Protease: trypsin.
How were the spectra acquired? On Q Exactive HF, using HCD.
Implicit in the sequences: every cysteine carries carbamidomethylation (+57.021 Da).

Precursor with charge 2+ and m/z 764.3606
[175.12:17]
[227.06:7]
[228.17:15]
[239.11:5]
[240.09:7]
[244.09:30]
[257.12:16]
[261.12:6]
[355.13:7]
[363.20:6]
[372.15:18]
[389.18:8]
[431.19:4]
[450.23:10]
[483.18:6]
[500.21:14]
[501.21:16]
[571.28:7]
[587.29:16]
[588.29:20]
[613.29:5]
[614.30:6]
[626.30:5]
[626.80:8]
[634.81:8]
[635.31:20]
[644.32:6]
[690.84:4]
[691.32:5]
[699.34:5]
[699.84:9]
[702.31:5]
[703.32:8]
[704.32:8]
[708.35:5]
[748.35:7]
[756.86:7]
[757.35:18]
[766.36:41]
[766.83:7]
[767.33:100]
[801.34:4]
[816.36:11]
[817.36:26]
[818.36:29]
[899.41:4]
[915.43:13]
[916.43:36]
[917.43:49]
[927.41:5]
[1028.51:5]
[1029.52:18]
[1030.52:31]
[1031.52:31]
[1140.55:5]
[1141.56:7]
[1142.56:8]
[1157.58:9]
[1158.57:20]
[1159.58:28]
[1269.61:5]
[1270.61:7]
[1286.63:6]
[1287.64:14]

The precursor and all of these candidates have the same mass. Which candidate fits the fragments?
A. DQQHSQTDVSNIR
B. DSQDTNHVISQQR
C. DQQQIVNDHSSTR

Selected: C, DQQQIVNDHSSTR.

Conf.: very high, 99%
Ions assigned: y1 (175.12), b2-NH3 (227.06), b2 (244.09), b3-NH3 (355.13), y3 (363.20), b3 (372.15), y4 (450.23), b4-NH3 (483.18), b4 (500.21), y5 (587.29), b5 (613.29), y6 (702.31), y7 (816.36), y8 (915.43), y9 (1028.51)